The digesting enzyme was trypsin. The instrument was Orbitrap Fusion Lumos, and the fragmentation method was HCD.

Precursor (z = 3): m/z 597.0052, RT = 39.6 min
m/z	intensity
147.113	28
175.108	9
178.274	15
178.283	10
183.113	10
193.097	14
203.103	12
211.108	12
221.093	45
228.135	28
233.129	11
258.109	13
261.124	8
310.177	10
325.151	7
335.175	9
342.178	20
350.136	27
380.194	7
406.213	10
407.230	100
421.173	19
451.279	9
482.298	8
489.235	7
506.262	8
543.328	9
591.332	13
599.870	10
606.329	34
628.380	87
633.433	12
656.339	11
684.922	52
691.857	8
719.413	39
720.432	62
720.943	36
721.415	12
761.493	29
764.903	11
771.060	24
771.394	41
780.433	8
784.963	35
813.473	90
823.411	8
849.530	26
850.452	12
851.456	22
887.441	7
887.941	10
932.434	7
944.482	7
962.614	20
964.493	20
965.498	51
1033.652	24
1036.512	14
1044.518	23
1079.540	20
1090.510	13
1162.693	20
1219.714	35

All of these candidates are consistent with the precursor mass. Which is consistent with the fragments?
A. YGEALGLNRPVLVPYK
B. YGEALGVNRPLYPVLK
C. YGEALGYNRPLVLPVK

Pick A, YGEALGLNRPVLVPYK. b and y ions matched to peaks: 12 for A, 10 for B and 10 for C.

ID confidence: very strong
Peak identities:
y1 147.113
a2 193.097
b2 221.093
LN internal 228.135
PY-CO internal 233.129
GEA internal 258.109
PY internal 261.124
y2 310.177
b3 350.136
y3 407.230
b4 421.173
y9(2+) 543.328
prec-NH3(3+) 591.332
y10(2+) 599.870
y11(2+) 628.380
y12(2+) 684.922
y14(2+) 784.963
y15(2+) 813.473